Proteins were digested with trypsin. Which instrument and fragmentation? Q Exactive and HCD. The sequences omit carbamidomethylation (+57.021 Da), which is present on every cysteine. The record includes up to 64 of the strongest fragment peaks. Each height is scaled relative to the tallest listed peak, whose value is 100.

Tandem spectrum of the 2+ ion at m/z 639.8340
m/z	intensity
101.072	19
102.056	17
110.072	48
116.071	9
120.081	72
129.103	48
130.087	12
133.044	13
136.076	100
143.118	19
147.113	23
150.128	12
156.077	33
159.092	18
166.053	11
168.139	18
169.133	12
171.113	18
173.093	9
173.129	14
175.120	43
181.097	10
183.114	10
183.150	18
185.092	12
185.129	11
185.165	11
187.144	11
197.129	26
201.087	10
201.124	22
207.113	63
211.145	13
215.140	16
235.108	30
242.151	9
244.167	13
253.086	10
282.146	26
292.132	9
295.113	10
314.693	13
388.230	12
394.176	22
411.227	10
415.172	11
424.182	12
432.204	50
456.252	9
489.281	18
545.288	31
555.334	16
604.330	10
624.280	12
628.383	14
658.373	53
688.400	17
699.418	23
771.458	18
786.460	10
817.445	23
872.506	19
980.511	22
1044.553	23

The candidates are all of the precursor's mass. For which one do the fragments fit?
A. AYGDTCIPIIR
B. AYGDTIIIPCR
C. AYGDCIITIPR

AYGDTIIIPCR, listed as B.

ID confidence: 99%
Peak annotations:
133.044 → C(cam) immonium
136.076 → Y immonium
175.120 → y1+
207.113 → a2+
235.108 → b2+
292.132 → b3+
432.204 → y3+
545.288 → y4+
658.373 → y5+
771.458 → y6+
872.506 → y7+
1044.553 → y9+